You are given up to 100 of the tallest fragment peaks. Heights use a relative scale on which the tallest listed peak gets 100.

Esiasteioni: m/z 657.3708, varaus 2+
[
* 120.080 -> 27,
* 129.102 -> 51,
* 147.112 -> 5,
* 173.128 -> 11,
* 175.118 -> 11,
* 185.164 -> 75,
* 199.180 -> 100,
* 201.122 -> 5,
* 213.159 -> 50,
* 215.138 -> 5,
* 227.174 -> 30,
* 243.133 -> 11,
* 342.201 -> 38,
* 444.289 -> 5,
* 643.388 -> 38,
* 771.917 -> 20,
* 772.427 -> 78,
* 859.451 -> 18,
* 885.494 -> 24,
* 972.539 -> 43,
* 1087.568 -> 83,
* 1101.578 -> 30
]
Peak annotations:
ion	m/z
internal SL-28	173.13
y1	175.12
internal LV-28	185.16
a2	199.18
internal SL	201.12
internal LV	213.16
internal LE-28	215.14
b2	227.17
internal LE	243.13
b3	342.20
y4	444.29
y6	643.39
y7	772.43
y9	972.54
y10	1087.57
Proposed peptide: LLDSLEAQGLVR, 90%
Formula: C57H100N16O19
Precursor mass error: -6.1 ppm
Intensity explained: 77%
Bond coverage: 6 of 11
Neutral mass: 1312.727 Da
Residues the ladder does not order: S4-L5, A7-Q8, G9-V11

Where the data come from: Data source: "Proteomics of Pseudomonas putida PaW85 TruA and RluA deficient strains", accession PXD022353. Species sampled: Pseudomonas putida KT2440. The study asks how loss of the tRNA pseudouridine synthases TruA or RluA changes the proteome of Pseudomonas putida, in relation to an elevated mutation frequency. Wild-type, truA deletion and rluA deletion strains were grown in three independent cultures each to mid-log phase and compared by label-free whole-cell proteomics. Conditions of this sample: strain: PaW85 (KT2440 isogenic); material: whole cells; genotype: truA deletion; medium: M9 glucose + casamino acids; time: mid-log phase. The enzyme used for digestion was trypsin. Mass spectrometer used: LTQ Orbitrap XL.